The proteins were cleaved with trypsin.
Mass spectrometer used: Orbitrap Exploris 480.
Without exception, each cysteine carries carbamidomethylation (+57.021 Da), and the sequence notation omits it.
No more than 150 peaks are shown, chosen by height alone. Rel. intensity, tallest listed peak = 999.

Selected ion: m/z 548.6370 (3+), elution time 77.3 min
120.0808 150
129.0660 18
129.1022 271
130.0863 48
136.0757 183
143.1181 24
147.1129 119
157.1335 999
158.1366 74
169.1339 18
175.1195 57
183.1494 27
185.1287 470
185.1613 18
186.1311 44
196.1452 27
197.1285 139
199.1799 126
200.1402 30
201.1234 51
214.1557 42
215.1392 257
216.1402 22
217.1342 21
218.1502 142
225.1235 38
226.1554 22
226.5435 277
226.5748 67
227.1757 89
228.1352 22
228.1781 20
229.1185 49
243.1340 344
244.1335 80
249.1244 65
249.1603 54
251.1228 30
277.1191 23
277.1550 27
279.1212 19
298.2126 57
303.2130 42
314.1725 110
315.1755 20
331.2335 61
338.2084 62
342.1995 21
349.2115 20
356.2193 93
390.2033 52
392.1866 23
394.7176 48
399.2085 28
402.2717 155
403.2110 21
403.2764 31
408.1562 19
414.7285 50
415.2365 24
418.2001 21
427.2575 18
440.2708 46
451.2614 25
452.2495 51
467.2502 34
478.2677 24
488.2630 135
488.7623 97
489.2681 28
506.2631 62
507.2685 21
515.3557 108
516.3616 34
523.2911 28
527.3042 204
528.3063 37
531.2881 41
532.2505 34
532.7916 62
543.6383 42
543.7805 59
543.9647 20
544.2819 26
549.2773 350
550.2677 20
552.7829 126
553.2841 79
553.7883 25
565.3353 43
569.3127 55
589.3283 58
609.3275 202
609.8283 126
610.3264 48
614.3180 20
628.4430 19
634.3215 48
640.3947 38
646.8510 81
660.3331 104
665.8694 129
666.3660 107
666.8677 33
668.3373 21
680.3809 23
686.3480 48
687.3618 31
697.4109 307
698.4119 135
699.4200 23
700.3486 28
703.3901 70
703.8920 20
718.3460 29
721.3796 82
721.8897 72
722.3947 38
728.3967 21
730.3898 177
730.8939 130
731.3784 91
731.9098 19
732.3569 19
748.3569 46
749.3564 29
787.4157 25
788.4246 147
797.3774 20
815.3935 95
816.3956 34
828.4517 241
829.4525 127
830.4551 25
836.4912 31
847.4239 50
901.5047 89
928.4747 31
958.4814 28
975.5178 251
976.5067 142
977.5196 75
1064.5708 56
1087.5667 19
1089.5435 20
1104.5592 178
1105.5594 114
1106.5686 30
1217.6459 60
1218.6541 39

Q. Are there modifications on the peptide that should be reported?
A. No, none.

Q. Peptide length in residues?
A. It has 14 residues.

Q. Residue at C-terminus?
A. K, that is, lysine.

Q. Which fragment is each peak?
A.
y1 +K 147.1129
y2 +R 303.2130
y3 +H 440.2708
y4 +S 527.3042
y5 +I 640.3947
y6 +G 697.4109
y6++ 349.2115
y7 +M 828.4517
y7++ 414.7285
y8 +F 975.5178
y8++ 488.2630
y9 +E 1104.5592
y9++ 552.7829
y10 +L 1217.6459
y10++ 609.3275
y11++ +L 665.8694
y12++ +E 730.3898
b2 +AL 185.1287
b3 +E 314.1725
b4 +L 427.2575
y1-H2O 129.1022
y1-NH3 130.0863
y6-NH3 680.3809
y9-H2O++ 543.7805
y12-H2O++ 721.3796
a2 157.1335
internal LL-CO 199.1799
internal IS 201.1234
internal LE-CO 215.1392
internal LE-H2O 225.1235
internal LL 227.1757
internal LE 243.1340
internal EF-CO 249.1244
internal EF 277.1191
internal LEL-H2O 338.2084
internal LEL 356.2193
internal LEF 390.2033
internal EFM 408.1562
immonium F 120.0808
a2 iso1 158.1366
b2 iso1 186.1311
internal LE-CO iso1 216.1402
internal LL iso1 228.1781
b3 iso1 315.1755
y8++ iso1 488.7623
y8++ iso2 489.2681
y4 iso1 528.3063
y9-H2O++ iso1 544.2819
y9++ iso1 553.2841
y9++ iso2 553.7883
y10++ iso1 609.8283
y10++ iso2 610.3264
y11++ iso1 666.3660
y11++ iso2 666.8677
y6 iso1 698.4119
y6 iso2 699.4200
y12++ iso1 730.8939
y7 iso1 829.4525
y7 iso2 830.4551
y9 iso1 1105.5594
y9 iso2 1106.5686
y10 iso1 1218.6541

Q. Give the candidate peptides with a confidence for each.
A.
1. ALELLEFMGISHRK (prob. 99%)

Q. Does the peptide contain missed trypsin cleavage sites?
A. missed=1; after R13.

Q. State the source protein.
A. ABC-type antimicrobial peptide transport system, ATPase component (Ferpe_0236, H9UA42), residues 136 to 149.